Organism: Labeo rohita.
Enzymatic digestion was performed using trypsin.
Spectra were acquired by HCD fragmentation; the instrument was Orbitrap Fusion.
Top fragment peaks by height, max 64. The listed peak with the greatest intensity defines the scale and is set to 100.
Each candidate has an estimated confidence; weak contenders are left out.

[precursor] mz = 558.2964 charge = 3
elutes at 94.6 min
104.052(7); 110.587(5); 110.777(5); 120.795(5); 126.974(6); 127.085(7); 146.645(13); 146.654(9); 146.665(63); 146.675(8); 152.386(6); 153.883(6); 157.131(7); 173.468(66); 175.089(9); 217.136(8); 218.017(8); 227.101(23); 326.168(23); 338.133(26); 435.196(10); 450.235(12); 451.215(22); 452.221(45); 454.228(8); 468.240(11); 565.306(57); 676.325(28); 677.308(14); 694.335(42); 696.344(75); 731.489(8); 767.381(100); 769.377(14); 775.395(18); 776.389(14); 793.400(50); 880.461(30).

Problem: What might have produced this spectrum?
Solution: QPELPEVIAMLNYR
Conf.: 99%
Close rivals: none in contention

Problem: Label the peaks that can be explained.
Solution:
* 767.381 = y6
* 696.344 = y5
* 565.306 = y4
* 793.400 = b7
* 452.221 = y3
* 694.335 = b6
* 880.461 = y7
* 676.325 = b6-H2O
* 338.133 = b3-NH3
* 227.101 = internal PE
* 326.168 = internal PEV
* 451.215 = b4-NH3
* 775.395 = b7-H2O
* 677.308 = b6-NH3
* 450.235 = b4-H2O
* 468.240 = b4
* 435.196 = y3-NH3
* 104.052 = immonium M

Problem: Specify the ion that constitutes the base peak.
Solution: m/z 767.381 is y6: the last 6 residues (AMLNYR), charge 1+.

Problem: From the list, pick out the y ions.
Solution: y3, y4, y5, y6 and y7.